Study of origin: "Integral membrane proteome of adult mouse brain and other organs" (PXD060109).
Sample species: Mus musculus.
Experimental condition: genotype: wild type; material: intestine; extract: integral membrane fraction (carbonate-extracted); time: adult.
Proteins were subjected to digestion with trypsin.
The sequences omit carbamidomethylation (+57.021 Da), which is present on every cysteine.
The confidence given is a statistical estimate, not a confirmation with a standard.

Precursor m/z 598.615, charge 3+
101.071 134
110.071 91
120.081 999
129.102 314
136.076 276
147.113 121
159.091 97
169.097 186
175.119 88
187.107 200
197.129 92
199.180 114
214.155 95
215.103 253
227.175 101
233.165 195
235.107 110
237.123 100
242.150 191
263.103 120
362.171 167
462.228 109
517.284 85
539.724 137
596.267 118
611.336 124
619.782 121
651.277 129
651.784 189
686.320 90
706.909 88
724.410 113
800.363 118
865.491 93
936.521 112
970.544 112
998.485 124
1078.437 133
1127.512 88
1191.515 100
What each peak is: 101.07: imm Q; 110.07: imm H; 120.08: imm F; 129.10: y1-H2O; 147.11: y1; 187.11: a2; 214.16: LQ-CO internal; 215.10: b2; 235.11: DF-CO internal; 242.15: LQ internal; 263.10: DF internal; 362.17: b3; 462.23: y4; 539.72: y9++; 596.27: y10++; 651.78: y11-NH3++; 686.32: y6; 800.36: y7; 1078.44: y9; 1191.52: y10
Match: VDFLQLMM[+15.9949]NSHNNSK
Confidence: fair, 65%
Alternative assignments: VDFLQLM[+15.9949]MNSHNNSK, speculative, 30%